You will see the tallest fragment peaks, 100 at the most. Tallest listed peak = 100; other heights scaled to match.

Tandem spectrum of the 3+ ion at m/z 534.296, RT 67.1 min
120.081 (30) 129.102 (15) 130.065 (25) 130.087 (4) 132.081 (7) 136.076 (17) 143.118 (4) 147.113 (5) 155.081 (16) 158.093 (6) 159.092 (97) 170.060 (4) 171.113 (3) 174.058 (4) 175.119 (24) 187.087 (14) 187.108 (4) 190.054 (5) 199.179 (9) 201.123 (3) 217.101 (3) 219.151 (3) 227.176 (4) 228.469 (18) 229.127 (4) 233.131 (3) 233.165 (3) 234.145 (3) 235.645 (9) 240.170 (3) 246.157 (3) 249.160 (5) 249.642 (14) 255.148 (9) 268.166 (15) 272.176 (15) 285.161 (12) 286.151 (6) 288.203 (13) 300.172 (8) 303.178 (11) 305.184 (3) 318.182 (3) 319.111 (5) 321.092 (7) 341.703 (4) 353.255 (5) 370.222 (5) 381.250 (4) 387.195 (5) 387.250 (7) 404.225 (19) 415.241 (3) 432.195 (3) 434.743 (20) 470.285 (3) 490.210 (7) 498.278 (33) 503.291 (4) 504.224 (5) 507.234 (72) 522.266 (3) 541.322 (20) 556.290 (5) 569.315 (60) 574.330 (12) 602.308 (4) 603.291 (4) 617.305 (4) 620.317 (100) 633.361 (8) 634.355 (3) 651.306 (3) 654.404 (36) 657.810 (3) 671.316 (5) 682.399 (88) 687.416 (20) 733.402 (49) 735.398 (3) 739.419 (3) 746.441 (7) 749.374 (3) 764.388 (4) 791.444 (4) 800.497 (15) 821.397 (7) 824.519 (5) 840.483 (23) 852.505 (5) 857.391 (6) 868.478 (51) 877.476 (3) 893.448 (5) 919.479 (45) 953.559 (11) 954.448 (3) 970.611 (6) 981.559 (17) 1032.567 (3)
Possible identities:
1. RVNQAIWLLCTGAR, probability 0.99
PTMs: none | Chemical formula: C70H117N23O18S | Theoretical neutral mass: 1599.8668 Da | Residues the ladder does not order: R1-N3
Fragment annotation:
120.081,b2-NH3++
158.093,y1-NH3
159.092,immonium W
175.119,y1
199.179,internal LL-CO
217.101,internal LC
227.176,internal LL
229.127,y2-NH3
246.157,y2
249.642,b4++
272.176,internal IW-CO
285.161,b5++
286.151,y3-NH3
300.172,internal IW
303.178,y3
341.703,b6++
370.222,b3
387.195,y4-NH3
404.225,y4
434.743,b7++
470.285,a4
490.210,y5-NH3
498.278,b4
507.234,y5
541.322,a5
569.315,b5
602.308,y6-H2O
603.291,y6-NH3
620.317,y6
654.404,a6
682.399,b6
733.402,y7
840.483,a7
868.478,b7
919.479,y8
981.559,b8
1032.567,y9

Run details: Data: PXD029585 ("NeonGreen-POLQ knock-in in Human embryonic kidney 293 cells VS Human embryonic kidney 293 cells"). Source species: Homo sapiens. Experimental condition: strain: HEK-293T; material: nuclear extract; extract: mNeonGreen-Trap immunoprecipitation. The peptides result from digestion with trypsin. Peptides were fragmented with HCD and the spectra were recorded on Orbitrap Exploris 480.